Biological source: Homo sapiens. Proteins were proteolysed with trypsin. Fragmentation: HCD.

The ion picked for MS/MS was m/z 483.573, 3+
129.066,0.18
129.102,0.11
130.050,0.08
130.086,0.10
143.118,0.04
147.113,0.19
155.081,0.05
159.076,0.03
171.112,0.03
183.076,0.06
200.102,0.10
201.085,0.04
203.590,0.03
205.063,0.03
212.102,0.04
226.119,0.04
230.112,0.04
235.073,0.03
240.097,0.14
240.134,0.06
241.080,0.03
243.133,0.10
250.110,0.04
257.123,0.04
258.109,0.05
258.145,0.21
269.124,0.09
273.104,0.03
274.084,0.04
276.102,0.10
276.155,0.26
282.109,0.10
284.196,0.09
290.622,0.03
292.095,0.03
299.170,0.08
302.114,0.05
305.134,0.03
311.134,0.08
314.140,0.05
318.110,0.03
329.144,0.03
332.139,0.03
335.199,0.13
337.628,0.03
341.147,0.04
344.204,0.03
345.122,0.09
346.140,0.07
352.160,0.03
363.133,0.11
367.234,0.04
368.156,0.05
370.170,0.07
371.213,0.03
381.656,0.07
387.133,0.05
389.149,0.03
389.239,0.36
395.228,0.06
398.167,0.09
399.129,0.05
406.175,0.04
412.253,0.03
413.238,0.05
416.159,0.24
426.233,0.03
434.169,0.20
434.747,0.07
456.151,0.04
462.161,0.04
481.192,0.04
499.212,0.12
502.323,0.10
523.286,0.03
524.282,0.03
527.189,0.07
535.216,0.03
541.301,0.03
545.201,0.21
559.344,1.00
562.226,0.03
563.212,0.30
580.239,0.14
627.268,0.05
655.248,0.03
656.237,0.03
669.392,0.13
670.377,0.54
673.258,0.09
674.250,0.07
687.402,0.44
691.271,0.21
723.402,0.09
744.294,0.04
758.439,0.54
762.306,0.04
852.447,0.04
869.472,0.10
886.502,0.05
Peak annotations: y1 +K = 147.113 | y2 +E = 276.155 | y3 +L = 389.239 | y4 +L = 502.323 | y5 +G = 559.344 | y6 +Q = 687.402 | y6++ = 344.204 | y7 +A = 758.439 | y8 +Q = 886.502 | b2 +AG = 129.066 | b3 +M[Oxidation] = 276.102 | b4 +S = 363.133 | b5 +A = 434.169 | b6 +E = 563.212 | b7 +Q = 691.271 | b8 +A = 762.306 | y1-H2O = 129.102 | y1-NH3 = 130.086 | y2-H2O = 258.145 | y6-H2O = 669.392 | y6-NH3 = 670.377 | y6-H2O++ = 335.199 | y7-NH3++ = 371.213 | y8-NH3 = 869.472 | y8-H2O++ = 434.747 | b3-CH4SO = 212.102 | b4-H2O = 345.122 | b5-CH4SO = 370.170 | b5-H2O = 416.159 | b6-CH4SO = 499.212 | b6-H2O = 545.201 | b7-CH4SO = 627.268 | b7-H2O = 673.258 | b7-NH3 = 674.250 | b8-H2O = 744.294 | a5 = 406.175 | a6 = 535.216 | int. GL-CO = 143.118 | int. SA = 159.076 | int. GL = 171.112 | int. AE-H2O = 183.076 | int. QA = 200.102 | int. AE = 201.085 | int. GM[Oxidation] = 205.063 | int. EQ-CO = 230.112 | int. M[Oxidation]S = 235.073 | int. EQ-H2O = 240.097 | int. LE = 243.133 | int. AQG = 257.123 | int. EQ = 258.109 | int. GM[Oxidation]S-H2O = 274.084 | int. GLL = 284.196 | int. GM[Oxidation]S = 292.095 | int. QGL = 299.170 | int. AEQ-H2O = 311.134 | int. AEQ = 329.144 | int. QGLL = 412.253 | int. GLLE = 413.238
Candidate sequences: {"AGM[Oxidation]SAEQAQGLLEK": 0.99}
Elemental formula: C59H101N17O23S
Theoretical neutral mass: 1447.6977 Da
Explained intensity: 79%
Cleavages seen: 12 of 13
Source protein: Glutathione S-transferase kappa 1 (GSTK1, Q9Y2Q3)
Position in protein: 145-158
Organism: Homo sapiens
Observed mass: 1447.697 Da